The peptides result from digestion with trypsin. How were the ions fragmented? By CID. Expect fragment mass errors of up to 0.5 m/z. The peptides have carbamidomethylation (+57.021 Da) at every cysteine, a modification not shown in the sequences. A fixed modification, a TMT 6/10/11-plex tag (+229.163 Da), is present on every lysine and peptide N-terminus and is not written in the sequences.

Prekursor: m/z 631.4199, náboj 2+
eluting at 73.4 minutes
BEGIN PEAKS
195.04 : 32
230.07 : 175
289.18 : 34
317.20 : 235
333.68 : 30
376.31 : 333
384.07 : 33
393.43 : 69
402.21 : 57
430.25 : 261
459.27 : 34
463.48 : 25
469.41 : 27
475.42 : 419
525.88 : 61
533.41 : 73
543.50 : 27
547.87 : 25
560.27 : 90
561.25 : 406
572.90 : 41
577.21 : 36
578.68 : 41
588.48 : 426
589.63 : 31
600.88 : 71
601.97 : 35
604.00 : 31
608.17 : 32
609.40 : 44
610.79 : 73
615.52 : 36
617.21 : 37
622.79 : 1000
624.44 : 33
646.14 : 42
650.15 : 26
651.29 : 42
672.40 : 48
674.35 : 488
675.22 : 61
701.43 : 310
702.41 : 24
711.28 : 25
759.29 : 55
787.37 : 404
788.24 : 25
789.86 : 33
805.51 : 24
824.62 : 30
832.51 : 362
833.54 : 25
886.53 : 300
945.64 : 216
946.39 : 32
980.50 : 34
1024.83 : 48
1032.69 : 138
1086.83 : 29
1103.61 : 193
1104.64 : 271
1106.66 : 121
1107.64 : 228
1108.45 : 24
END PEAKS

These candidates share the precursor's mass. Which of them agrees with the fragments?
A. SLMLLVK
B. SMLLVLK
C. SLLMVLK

A; SLMLLVK.

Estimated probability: 99%
Labelled peaks: 376.31 [y1]; 475.42 [y2]; 588.48 [y3]; 701.43 [y4]; 832.51 [y5]; 945.64 [y6]; 317.20 [b1]; 430.25 [b2]; 561.25 [b3]; 674.35 [b4]; 787.37 [b5]; 886.53 [b6]; 289.18 [a1]; 402.21 [a2]; 533.41 [a3]; 622.79 [prec-H2O 2+]; 589.63 [y3 13C]; 675.22 [b4 13C]; 702.41 [y4 13C]; 788.24 [b5 13C]; 833.54 [y5 13C]